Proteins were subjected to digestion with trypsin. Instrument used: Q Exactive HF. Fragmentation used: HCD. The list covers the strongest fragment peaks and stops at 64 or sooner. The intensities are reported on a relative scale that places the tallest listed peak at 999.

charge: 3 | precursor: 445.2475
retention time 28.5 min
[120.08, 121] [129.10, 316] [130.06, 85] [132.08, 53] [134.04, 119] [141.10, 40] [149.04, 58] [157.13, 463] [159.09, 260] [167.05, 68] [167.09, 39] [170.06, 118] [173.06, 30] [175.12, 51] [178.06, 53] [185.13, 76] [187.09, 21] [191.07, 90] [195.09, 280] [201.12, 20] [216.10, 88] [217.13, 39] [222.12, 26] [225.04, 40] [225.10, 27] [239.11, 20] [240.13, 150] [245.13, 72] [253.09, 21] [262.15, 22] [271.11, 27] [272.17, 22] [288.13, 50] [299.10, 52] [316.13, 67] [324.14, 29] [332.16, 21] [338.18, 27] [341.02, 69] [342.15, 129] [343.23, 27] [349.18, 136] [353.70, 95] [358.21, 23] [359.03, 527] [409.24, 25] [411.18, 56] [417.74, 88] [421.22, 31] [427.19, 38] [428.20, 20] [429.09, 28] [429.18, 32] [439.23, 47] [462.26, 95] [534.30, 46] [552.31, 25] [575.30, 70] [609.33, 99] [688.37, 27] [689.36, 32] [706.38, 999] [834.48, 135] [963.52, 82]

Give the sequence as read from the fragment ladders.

With a charge of 3+, the precursor at m/z 445.2475 amounts to 1332.721 Da as a neutral molecule.

y series from the C-terminal end, starting value H2O + H+ (19.018):
y1 175.12: +156.10 = R
y2 262.15: +87.03 = S
y3 349.18: +87.03 = S
y4 462.26: +113.08 = L/I
y5 609.33: +147.07 = F
y6 706.38: +97.05 = P
y7 834.48: +128.10 = K
y8 963.52: +129.04 = E
The last y ion falls 370.21 short of MH+, which corresponds to residues not identified by this step

Putting the steps together: (370.21 Da)EKPFLSSR. This is not a full sequence. Each L may be isoleucine.

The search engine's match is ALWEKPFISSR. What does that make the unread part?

- ALW: calculated 370.200, observed 370.21
Whole peptide: calculated 1332.719 Da, measured 1332.721.

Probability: 0.99
Identified fragments: y6+ at 706.38, a2+ at 157.13, imm. W at 159.09, y3+ at 349.18, y7+ at 834.48, imm. F at 120.08, y5+ at 609.33, y4+ at 462.26, y6++ at 353.70, y7++ at 417.74, y8+ at 963.52, b2+ at 185.13, y2-NH3+ at 245.13, y9++ at 575.30, int WE at 316.13, y1+ at 175.12, int WE-CO at 288.13, y6-NH3+ at 689.36, y6-H2O+ at 688.37, int PFI at 358.21, y2+ at 262.15, y3-NH3+ at 332.16, int IS at 201.12